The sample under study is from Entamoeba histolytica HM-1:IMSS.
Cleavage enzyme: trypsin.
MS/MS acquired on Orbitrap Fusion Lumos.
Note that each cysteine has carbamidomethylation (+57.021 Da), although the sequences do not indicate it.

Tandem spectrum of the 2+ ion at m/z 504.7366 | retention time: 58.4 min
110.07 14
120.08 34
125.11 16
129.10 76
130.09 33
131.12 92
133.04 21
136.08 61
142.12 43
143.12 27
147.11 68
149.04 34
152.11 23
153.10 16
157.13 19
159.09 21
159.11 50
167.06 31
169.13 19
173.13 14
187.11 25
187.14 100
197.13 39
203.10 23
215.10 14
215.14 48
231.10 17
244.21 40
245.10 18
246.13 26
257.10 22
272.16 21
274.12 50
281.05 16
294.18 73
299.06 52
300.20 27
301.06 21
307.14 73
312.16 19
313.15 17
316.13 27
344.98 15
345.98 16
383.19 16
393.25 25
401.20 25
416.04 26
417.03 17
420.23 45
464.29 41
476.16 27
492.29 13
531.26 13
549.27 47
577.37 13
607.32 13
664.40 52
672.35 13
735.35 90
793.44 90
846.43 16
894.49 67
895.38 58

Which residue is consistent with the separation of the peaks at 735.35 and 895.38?
Gap: 160.03 | Match: cysteine (C) with carbamidomethylation | Residue mass: 160.03

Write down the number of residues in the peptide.
Its length is 7 residues.

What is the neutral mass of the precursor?
A neutral mass of 1007.459 Da follows from (m/z − 1.00728) × 2.

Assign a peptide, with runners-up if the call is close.
LCWELCK, secure, 99%

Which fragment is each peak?
147.11 is y1, 307.14 is y2, 420.23 is y3, 549.27 is y4, 735.35 is y5, 895.38 is y6, 274.12 is b2, 129.10 is y1-H2O, 130.09 is y1-NH3, 531.26 is y4-H2O, 246.13 is a2, 476.16 is internal CWE, 133.04 is Imm-C(cam), 159.09 is Imm-W
Likely also present: LTESIAVFK [z=2] - 215.14 is b2, 294.18 is y2, 393.25 is y3, 464.29 is y4, 577.37 is y5, 664.40 is y6, 793.44 is y7, 894.49 is y8